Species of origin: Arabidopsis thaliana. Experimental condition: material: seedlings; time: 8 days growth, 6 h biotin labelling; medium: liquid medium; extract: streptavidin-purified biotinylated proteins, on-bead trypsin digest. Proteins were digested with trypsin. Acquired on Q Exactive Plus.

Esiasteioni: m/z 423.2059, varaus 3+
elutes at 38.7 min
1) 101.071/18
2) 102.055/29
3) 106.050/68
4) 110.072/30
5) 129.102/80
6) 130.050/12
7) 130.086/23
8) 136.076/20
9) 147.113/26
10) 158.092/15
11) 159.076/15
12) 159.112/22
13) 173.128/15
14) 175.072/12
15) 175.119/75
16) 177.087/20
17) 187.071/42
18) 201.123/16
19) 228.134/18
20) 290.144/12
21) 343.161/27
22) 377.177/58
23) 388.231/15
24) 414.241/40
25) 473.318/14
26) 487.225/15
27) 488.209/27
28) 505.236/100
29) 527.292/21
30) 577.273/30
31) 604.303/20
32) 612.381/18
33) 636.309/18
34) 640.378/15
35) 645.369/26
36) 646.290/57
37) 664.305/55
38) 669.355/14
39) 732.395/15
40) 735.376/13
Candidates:
- RFSDASVQSDR (0.99)
PTMs: none
Chemical formula: C51H82N18O20
Calculated mass: 1266.5953 Da
Share of listed intensity explained: 43%
Taxon: Arabidopsis thaliana
Observed mass: 1266.596 Da
Peak labels:
| m/z | ion |
|---|---|
| 505.24 | y4 |
| 175.12 | y1 |
| 377.18 | y3 |
| 646.29 | b6-H2O |
| 664.31 | b6 |
| 577.27 | b5 |
| 488.21 | y4-NH3 |
| 604.30 | y5 |
| 636.31 | a6 |
| 101.07 | Q immonium |
| 158.09 | y1-NH3 |
| 487.23 | y4-H2O |
| 290.14 | y2 |